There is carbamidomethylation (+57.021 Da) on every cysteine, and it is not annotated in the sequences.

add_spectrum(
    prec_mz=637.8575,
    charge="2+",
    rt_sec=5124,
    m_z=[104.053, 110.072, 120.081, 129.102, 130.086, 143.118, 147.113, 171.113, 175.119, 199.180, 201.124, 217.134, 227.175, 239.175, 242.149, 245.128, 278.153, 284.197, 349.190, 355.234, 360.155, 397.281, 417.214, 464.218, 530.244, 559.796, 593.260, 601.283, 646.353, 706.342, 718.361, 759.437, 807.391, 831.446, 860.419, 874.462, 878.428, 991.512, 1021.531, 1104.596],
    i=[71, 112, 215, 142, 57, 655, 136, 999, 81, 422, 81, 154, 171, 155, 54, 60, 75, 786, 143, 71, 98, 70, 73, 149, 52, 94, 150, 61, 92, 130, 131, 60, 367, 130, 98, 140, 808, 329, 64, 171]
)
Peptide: AVLIATLEDAMK [99%]
Modified residues: none
Molecular formula: C56H99N13O18S
Bond coverage: 10 of 11
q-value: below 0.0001
Source protein: Transcription termination/antitermination protein NusA (nusA, Q1DAM8)
Species: Myxococcus xanthus
Order taken from the database: A1-V2
Annotated peaks: 104.053: immonium M | 129.102: y1-H2O | 130.086: y1-NH3 | 143.118: a2 | 147.113: y1 | 171.113: b2 | 199.180: int. LI-CO | 227.175: int. LI | 278.153: y2 | 284.197: b3 | 349.190: y3 | 397.281: b4 | 464.218: y4 | 593.260: y5 | 706.342: y6 | 807.391: y7 | 860.419: y8-H2O | 878.428: y8 | 991.512: y9 | 1104.596: y10

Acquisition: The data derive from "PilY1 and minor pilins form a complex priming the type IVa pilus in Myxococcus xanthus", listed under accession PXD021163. The sample originates from Myxococcus xanthus DK 1622. Experimental condition: strain: DK1622 derivative. The peptides result from digestion with trypsin. Instrument for these spectra: Q Exactive.